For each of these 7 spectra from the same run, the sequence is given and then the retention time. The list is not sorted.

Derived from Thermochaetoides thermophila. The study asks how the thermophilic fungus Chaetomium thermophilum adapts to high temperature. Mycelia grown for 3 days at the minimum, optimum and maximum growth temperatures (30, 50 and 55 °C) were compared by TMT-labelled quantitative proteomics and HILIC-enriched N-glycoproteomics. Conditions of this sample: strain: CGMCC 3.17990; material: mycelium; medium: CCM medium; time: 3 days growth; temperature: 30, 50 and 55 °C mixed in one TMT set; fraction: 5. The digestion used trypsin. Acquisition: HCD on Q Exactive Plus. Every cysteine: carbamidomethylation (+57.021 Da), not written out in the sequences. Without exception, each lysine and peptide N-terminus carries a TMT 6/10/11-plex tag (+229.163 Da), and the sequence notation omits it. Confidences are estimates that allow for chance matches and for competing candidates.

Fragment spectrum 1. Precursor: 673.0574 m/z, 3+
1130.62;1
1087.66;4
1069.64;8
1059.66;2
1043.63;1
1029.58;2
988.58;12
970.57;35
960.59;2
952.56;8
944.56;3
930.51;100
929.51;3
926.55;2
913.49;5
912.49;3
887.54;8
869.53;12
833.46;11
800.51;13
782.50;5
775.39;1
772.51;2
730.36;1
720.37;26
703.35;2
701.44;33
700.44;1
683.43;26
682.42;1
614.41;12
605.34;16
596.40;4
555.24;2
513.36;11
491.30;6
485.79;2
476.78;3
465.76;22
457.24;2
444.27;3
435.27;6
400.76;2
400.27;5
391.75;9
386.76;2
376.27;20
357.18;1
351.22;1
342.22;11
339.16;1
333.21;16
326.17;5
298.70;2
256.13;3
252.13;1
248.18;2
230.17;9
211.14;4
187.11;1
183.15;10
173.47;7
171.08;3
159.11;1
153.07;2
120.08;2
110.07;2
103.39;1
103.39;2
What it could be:
1. GLITSVSTVPLDNDK (99%)
Ion assignments: 376.27 = y(1), 491.30 = y(2), 605.34 = y(3), 720.37 = y(4), 833.46 = y(5), 930.51 = y(6), 465.76 = y(6)++, 1029.58 = y(7), 1130.62 = y(8), 400.27 = b(2), 513.36 = b(3), 614.41 = b(4), 701.44 = b(5), 800.51 = b(6), 887.54 = b(7), 988.58 = b(8), 1087.66 = b(9), 703.35 = y(4)-NH3, 912.49 = y(6)-H2O, 913.49 = y(6)-NH3, 457.24 = y(6)-NH3++, 596.40 = b(4)-H2O, 683.43 = b(5)-H2O, 782.50 = b(6)-H2O, 869.53 = b(7)-H2O, 970.57 = b(8)-H2O, 1069.64 = b(9)-H2O, 772.51 = a(6), 960.59 = a(8), 1059.66 = a(9), 159.11 = int. SV-CO, 183.15 = int. PL-CO, 187.11 = int. SV, 211.14 = int. PL, 326.17 = int. PLD, 555.24 = int. PLDND, 230.17 = intact tag
Eluted at 25.6 min

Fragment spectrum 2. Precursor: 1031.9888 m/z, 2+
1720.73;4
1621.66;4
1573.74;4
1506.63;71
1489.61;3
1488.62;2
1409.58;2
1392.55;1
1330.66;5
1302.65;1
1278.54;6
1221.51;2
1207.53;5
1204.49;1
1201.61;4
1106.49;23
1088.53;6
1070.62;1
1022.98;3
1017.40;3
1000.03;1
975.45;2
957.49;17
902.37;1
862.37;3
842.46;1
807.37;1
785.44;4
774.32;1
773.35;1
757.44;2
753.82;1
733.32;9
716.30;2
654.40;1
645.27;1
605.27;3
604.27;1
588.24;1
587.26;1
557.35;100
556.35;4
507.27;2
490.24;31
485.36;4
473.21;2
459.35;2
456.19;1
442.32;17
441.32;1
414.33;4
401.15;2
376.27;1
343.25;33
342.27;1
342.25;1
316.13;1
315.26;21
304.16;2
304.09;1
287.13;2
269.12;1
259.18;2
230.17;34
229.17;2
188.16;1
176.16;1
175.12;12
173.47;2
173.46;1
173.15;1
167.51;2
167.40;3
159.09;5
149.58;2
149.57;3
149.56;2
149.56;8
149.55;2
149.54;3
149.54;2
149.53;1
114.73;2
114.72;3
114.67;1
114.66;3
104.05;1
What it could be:
1. IVDPMGDMLEQDWER (99%)
Ion assignments: 175.12 = y(1), 304.16 = y(2), 490.24 = y(3), 605.27 = y(4), 733.32 = y(5), 862.37 = y(6), 975.45 = y(7), 1106.49 = y(8), 1221.51 = y(9), 1278.54 = y(10), 1409.58 = y(11), 1506.63 = y(12), 753.82 = y(12)++, 1621.66 = y(13), 1720.73 = y(14), 343.25 = b(1), 442.32 = b(2), 557.35 = b(3), 654.40 = b(4), 785.44 = b(5), 842.46 = b(6), 957.49 = b(7), 1088.53 = b(8), 1201.61 = b(9), 1330.66 = b(10), 1573.74 = b(12), 287.13 = y(2)-NH3, 473.21 = y(3)-NH3, 587.26 = y(4)-H2O, 588.24 = y(4)-NH3, 716.30 = y(5)-NH3, 1204.49 = y(9)-NH3, 1392.55 = y(11)-NH3, 1488.62 = y(12)-H2O, 1489.61 = y(12)-NH3, 315.26 = a(1), 414.33 = a(2), 757.44 = a(5), 1302.65 = a(10), 1022.98 = precursor-H2O++, 304.09 = int. MGD, 316.13 = int. WE, 401.15 = int. DPMG, 645.27 = int. PMGDML, 104.05 = immonium M, 159.09 = immonium W, 230.17 = intact tag
Eluted at 33.1 min

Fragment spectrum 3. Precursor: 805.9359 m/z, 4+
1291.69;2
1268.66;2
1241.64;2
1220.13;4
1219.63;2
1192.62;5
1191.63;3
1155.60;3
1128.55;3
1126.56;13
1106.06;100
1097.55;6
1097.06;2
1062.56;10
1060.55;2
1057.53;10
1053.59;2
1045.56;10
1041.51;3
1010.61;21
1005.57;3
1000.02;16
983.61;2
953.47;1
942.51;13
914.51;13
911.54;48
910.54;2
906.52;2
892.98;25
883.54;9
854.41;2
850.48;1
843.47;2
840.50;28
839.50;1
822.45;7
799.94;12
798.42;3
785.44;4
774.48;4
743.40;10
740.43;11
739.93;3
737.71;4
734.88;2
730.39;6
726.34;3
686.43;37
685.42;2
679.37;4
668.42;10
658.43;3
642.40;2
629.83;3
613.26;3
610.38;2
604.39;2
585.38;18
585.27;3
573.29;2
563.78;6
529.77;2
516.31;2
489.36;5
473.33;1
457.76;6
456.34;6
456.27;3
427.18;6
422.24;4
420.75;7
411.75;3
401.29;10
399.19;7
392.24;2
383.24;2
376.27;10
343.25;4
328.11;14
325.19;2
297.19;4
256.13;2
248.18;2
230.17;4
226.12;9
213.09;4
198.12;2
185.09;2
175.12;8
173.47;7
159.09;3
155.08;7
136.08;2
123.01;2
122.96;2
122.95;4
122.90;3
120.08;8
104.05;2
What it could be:
1. LIETPGAVPDDVWLQVLSPCREDLIR (99%)
Ion assignments: 175.12 = y(1), 401.29 = y(3), 516.31 = y(4), 529.77 = y(8)++, 573.29 = y(9)++, 629.83 = y(10)++, 679.37 = y(11)++, 743.40 = y(12)++, 799.94 = y(13)++, 892.98 = y(14)++, 942.51 = y(15)++, 1000.02 = y(16)++, 1057.53 = y(17)++, 1106.06 = y(18)++, 737.71 = y(18)+++, 1155.60 = y(19)++, 1219.63 = y(21)++, 343.25 = b(1), 456.34 = b(2), 585.38 = b(3), 686.43 = b(4), 840.50 = b(6), 911.54 = b(7), 1010.61 = b(8), 1041.51 = y(8)-NH3, 1128.55 = y(9)-NH3, 1241.64 = y(10)-NH3, 734.88 = y(12)-NH3++, 1097.06 = y(18)-H2O++, 1097.55 = y(18)-NH3++, 668.42 = b(4)-H2O, 658.43 = a(4), 883.54 = a(7), 155.08 = int. PG, 185.09 = int. SP, 213.09 = int. PD, 226.12 = int. PGA, 256.13 = int. TPG, 325.19 = int. PGAV, 328.11 = int. PDD, 422.24 = int. PGAVP, 427.18 = int. VPDD, 613.26 = int. PDDVW, 726.34 = int. PDDVWL, 159.09 = immonium W, 230.17 = intact tag, 1220.13 = y(21)++ 13C
Eluted at 34.2 min

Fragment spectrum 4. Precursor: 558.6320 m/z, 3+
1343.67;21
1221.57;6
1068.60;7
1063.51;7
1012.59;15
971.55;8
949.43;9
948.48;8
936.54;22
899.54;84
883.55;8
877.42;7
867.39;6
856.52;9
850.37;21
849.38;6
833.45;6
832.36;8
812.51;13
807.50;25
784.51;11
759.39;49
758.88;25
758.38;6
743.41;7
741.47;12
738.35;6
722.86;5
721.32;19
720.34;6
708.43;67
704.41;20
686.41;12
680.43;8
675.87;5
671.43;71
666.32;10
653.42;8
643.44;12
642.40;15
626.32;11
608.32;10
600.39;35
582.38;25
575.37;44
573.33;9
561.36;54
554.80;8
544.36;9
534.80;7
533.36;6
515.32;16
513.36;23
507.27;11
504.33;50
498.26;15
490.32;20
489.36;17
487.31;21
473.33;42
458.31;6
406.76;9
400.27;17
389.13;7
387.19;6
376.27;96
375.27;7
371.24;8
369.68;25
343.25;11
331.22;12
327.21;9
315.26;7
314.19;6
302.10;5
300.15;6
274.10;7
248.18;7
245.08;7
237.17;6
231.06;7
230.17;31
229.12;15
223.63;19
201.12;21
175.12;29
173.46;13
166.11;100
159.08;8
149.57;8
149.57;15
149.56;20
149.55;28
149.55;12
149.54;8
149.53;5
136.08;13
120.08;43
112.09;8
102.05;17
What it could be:
1. LFAFVEYEDRR (99%)
Ion assignments: 175.12 = y(1), 331.22 = y(2), 166.11 = y(2)++, 223.63 = y(3)++, 738.35 = y(5), 369.68 = y(5)++, 867.39 = y(6), 666.32 = y(10)++, 343.25 = b(1), 490.32 = b(2), 561.36 = b(3), 708.43 = b(4), 807.50 = b(5), 936.54 = b(6), 1343.67 = b(9), 314.19 = y(2)-NH3, 720.34 = y(5)-H2O, 721.32 = y(5)-NH3, 849.38 = y(6)-H2O, 850.37 = y(6)-NH3, 949.43 = y(7)-NH3, 315.26 = a(1), 533.36 = a(3), 680.43 = a(4), 102.05 = immonium E, 112.09 = immonium R-NH3, 120.08 = immonium F, 136.08 = immonium Y, 230.17 = intact tag
Eluted at 29.4 min

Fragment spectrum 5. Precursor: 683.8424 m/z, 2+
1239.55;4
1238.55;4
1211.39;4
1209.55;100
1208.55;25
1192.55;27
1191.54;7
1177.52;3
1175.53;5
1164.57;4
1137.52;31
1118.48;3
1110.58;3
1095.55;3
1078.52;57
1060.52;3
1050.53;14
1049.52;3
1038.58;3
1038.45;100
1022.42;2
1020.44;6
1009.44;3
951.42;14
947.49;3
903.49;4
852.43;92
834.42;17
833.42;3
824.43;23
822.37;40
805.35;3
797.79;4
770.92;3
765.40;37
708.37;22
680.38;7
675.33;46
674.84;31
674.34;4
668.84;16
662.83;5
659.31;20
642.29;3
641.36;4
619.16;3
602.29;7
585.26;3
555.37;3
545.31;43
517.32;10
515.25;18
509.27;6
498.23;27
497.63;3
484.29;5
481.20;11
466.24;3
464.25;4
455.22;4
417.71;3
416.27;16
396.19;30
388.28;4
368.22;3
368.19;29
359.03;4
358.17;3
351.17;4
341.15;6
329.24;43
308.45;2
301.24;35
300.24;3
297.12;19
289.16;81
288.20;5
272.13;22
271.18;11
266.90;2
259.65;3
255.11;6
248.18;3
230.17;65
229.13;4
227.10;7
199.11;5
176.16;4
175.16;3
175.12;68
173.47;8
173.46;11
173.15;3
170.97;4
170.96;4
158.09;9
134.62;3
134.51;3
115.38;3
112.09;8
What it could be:
1. VSEYGSPENR (99%)
Ion assignments: 175.12 = y(1), 289.16 = y(2), 515.25 = y(4), 602.29 = y(5), 659.31 = y(6), 822.37 = y(7), 951.42 = y(8), 1038.45 = y(9), 329.24 = b(1), 416.27 = b(2), 545.31 = b(3), 708.37 = b(4), 765.40 = b(5), 852.43 = b(6), 1078.52 = b(8), 158.09 = y(1)-NH3, 272.13 = y(2)-NH3, 498.23 = y(4)-NH3, 585.26 = y(5)-NH3, 642.29 = y(6)-NH3, 805.35 = y(7)-NH3, 1020.44 = y(9)-H2O, 834.42 = b(6)-H2O, 1060.52 = b(8)-H2O, 1175.53 = b(9)-NH3, 301.24 = a(1), 388.28 = a(2), 517.32 = a(3), 680.38 = a(4), 824.43 = a(6), 1050.53 = a(8), 674.84 = precursor-H2O++, 675.33 = precursor-NH3++, 199.11 = int. PE-CO, 227.10 = int. PE, 341.15 = int. PEN, 112.09 = immonium R-NH3, 230.17 = intact tag
Eluted at 11.2 min

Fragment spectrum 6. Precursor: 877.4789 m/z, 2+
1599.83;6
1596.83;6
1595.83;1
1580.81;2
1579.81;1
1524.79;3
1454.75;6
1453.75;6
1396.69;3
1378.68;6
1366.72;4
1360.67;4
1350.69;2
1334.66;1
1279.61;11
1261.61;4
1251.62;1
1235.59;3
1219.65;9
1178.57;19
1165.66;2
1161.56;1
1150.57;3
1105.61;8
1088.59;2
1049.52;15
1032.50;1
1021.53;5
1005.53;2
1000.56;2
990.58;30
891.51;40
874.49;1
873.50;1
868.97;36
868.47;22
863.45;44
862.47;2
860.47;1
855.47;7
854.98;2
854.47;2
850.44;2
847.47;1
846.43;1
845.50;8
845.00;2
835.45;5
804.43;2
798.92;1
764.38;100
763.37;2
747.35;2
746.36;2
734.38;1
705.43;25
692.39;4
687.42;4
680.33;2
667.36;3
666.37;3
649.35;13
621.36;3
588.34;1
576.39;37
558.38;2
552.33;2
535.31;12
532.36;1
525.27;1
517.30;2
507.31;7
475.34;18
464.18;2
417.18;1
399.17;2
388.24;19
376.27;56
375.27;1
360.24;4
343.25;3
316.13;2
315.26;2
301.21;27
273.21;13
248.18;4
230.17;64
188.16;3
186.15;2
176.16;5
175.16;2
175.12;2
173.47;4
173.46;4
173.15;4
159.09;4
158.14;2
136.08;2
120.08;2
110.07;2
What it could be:
1. ASFNDVWETVK (99%)
Ion assignments: 376.27 = y(1), 475.34 = y(2), 576.39 = y(3), 705.43 = y(4), 891.51 = y(5), 990.58 = y(6), 1105.61 = y(7), 1219.65 = y(8), 1366.72 = y(9), 1453.75 = y(10), 301.21 = b(1), 388.24 = b(2), 535.31 = b(3), 649.35 = b(4), 764.38 = b(5), 863.45 = b(6), 1049.52 = b(7), 1178.57 = b(8), 1279.61 = b(9), 1378.68 = b(10), 558.38 = y(3)-H2O, 687.42 = y(4)-H2O, 873.50 = y(5)-H2O, 874.49 = y(5)-NH3, 517.30 = b(3)-H2O, 746.36 = b(5)-H2O, 747.35 = b(5)-NH3, 1032.50 = b(7)-NH3, 1261.61 = b(9)-H2O, 1360.67 = b(10)-H2O, 273.21 = a(1), 360.24 = a(2), 507.31 = a(3), 621.36 = a(4), 835.45 = a(6), 1021.53 = a(7), 1150.57 = a(8), 1251.62 = a(9), 1350.69 = a(10), 868.47 = precursor-H2O++, 868.97 = precursor-NH3++, 316.13 = int. WE, 399.17 = int. WET-H2O, 417.18 = int. WET, 464.18 = int. SFND, 120.08 = immonium F, 159.09 = immonium W, 230.17 = intact tag, 1454.75 = y(10) 13C
Eluted at 29.1 min

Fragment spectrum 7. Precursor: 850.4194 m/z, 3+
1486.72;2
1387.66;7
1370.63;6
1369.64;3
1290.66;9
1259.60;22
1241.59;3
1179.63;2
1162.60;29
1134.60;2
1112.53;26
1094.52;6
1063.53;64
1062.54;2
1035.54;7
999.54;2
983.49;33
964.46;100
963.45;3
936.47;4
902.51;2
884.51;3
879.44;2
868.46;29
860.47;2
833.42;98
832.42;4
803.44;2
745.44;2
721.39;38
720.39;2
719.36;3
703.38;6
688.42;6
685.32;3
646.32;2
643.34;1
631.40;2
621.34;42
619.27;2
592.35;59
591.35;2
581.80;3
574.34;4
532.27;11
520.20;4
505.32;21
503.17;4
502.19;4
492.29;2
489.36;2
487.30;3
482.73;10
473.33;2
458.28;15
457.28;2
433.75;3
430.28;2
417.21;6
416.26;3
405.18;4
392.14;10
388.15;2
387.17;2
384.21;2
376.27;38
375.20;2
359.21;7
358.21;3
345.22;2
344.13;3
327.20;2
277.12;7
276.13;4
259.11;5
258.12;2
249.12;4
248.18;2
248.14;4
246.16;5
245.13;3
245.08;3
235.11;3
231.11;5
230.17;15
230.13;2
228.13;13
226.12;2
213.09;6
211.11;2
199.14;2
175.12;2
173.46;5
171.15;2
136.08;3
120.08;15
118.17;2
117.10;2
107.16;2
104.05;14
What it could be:
1. EVYPDMVVQFEDFESEK (99%)
Ion assignments: 376.27 = y(1), 505.32 = y(2), 592.35 = y(3), 721.39 = y(4), 868.46 = y(5), 983.49 = y(6), 1112.53 = y(7), 1259.60 = y(8), 1387.66 = y(9), 1486.72 = y(10), 359.21 = b(1), 458.28 = b(2), 621.34 = b(3), 833.42 = b(5), 964.46 = b(6), 1063.53 = b(7), 1162.60 = b(8), 1290.66 = b(9), 487.30 = y(2)-H2O, 574.34 = y(3)-H2O, 703.38 = y(4)-H2O, 1094.52 = y(7)-H2O, 1241.59 = y(8)-H2O, 1369.64 = y(9)-H2O, 1370.63 = y(9)-NH3, 685.32 = y(9)-H2O++, 430.28 = a(2), 936.47 = a(6), 1035.54 = a(7), 1134.60 = a(8), 171.15 = int. VV-CO, 199.14 = int. VV, 213.09 = int. PD, 228.13 = int. VQ, 245.08 = int. ED, 248.14 = int. QF-CO, 249.12 = int. FE-CO, 259.11 = int. FE-H2O, 276.13 = int. QF, 277.12 = int. FE, 327.20 = int. VVQ, 344.13 = int. PDM, 375.20 = int. VQF, 387.17 = int. QFE-H2O, 392.14 = int. FED, 405.18 = int. QFE, 520.20 = int. QFED, 104.05 = immonium M, 120.08 = immonium F, 136.08 = immonium Y, 230.17 = intact tag
Eluted at 33.7 min